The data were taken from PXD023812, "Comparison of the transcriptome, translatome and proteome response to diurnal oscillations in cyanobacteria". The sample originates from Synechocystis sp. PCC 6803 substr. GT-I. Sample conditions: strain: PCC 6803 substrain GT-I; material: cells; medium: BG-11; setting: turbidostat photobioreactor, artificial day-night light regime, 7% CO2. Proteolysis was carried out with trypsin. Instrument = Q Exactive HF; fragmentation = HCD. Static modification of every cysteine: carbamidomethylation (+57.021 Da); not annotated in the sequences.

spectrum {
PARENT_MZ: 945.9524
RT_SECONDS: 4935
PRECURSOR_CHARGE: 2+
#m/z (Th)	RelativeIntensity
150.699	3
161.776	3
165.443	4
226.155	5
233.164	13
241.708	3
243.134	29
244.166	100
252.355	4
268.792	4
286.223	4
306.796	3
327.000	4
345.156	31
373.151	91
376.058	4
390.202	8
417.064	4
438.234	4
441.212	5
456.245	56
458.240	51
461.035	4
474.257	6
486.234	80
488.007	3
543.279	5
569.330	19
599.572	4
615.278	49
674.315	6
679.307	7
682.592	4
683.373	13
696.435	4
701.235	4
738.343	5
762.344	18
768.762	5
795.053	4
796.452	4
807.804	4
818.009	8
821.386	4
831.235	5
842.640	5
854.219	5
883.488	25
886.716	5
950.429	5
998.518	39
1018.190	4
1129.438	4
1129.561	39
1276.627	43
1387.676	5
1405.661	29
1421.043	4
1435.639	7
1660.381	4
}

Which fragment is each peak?
244.17 y2, 373.15 b3, 486.23 b4, 456.25 y4, 458.24 a4, 615.28 b5, 1276.63 y11, 1129.56 y10, 998.52 y9, 345.16 a3, 243.13 int(IE), 1405.66 y12, 883.49 y8, 569.33 y5, 762.34 b6, 683.37 y6, 390.20 int(FIE), 226.16 y2-H2O, 796.45 y7, 438.23 y4-H2O

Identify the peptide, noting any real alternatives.
  [Gln->pyro-Glu]-QNFIEFMDSLNLPDPK (99%)

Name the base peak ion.
The peak at m/z 244.166 comes from y2, that is, the last 2 residues (PK), charge 1+.

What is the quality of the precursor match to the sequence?
The m/z should be 945.9508 in theory, so the error is +1.7 ppm.

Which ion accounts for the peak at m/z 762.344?
At m/z 762.344: b6, corresponding to the first 6 residues (QNFIEF), charge 1+.